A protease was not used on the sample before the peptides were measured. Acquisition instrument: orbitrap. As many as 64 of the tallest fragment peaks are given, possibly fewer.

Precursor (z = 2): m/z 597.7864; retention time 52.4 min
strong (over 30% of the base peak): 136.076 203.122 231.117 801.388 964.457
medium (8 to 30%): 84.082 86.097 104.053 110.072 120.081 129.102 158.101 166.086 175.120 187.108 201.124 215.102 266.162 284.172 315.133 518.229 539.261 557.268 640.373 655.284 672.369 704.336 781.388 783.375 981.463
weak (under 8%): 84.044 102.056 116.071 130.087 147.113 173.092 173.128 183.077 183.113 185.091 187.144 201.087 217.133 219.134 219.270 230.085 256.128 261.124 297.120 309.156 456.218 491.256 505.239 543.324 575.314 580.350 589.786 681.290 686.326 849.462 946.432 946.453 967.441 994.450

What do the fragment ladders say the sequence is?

A precursor at m/z 597.7864 with charge 2+ means a neutral mass of 1193.558 Da.

y ladder, starting at 19.018 for water plus a proton, read from the C-terminus:
y1 147.113: +128.095 = K
y2 284.172: +137.059 = H
y4 456.218: +172.046 = possibly D + G (order not shown)
y5 557.268: +101.050 = T
y6 704.336: +147.068 = F
y7 801.388: +97.052 = P
y8 964.457: +163.069 = Y
Whole peptide (MH+) minus the last y ion: 230.11 = possibly E + T, or M + V (order not shown)

The steps fix <gap 230.11>YPFT<gap 172.046>HK, where a mass stands for residues that they leave open.

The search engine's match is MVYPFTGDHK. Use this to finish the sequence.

- MV: calculated 230.109, observed 230.11
- GD: calculated 172.048, observed 172.046
The peptide's calculated mass is 1193.554 Da.

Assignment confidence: 0.99
Peak assignments:
| m/z | ion |
|---|---|
| 84.082 | immonium K-NH3 |
| 104.053 | immonium M |
| 110.072 | immonium H |
| 120.081 | immonium F |
| 129.102 | y1-H2O+ |
| 130.087 | y1-NH3+ |
| 136.076 | immonium Y |
| 147.113 | y1+ |
| 203.122 | a2+ |
| 231.117 | b2+ |
| 261.124 | internal YP |
| 266.162 | y2-H2O+ |
| 284.172 | y2+ |
| 456.218 | y4+ |
| 539.261 | y5-H2O+ |
| 557.268 | y5+ |
| 655.284 | internal PFTGDH |
| 686.326 | y6-H2O+ |
| 704.336 | y6+ |
| 783.375 | y7-H2O+ |
| 801.388 | y7+ |
| 964.457 | y8+ |